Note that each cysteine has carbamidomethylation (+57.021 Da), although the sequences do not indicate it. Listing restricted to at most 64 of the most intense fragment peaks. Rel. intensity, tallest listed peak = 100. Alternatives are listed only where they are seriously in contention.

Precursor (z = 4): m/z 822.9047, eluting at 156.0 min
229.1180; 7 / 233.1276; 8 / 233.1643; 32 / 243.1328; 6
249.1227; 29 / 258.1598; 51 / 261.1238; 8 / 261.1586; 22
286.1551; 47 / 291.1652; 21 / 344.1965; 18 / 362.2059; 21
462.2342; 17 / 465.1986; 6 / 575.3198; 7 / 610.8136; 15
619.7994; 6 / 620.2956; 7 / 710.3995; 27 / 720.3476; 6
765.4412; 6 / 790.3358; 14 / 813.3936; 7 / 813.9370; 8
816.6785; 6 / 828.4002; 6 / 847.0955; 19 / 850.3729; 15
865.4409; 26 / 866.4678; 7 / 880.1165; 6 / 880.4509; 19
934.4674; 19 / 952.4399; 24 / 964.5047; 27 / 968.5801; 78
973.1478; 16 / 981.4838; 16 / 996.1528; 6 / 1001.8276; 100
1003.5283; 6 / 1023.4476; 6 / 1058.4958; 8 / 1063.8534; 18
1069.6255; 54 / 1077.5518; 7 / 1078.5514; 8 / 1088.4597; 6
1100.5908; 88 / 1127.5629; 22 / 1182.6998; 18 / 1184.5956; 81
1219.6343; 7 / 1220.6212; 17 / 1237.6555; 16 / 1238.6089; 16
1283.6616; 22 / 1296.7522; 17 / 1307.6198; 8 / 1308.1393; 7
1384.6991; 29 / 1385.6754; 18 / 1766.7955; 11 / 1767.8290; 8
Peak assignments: [(291.1652, "y3"), (1003.5283, "y10"), (1100.5908, "y11"), (1237.6555, "y12"), (1077.5518, "y20²⁺"), (847.0955, "y24³⁺"), (880.1165, "y25³⁺"), (934.4674, "y26³⁺"), (1001.8276, "y28³⁺"), (1063.8534, "y29³⁺"), (286.1551, "b2"), (1219.6343, "y12-H2O"), (1220.6212, "y12-NH3"), (610.8136, "y12-NH3²⁺"), (258.1598, "a2"), (465.1986, "int SDYV"), (880.4509, "y25³⁺ M+1")]
Proposed peptides:
1. VWSDYVGGRN[Deamidated]GDLEEIFLHPGESVIQVSGK: leaning
2. VWSDYVGGRNGDLEEIFLHPGESVIQVSGK via the M+1 peak: doubtful
Source protein: Zymogen granule membrane protein 16 (ZG16, O60844)
Residues: 71-100
Taxon: Homo sapiens

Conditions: The sample originates from Homo sapiens. Digest: trypsin. Frag. method: HCD.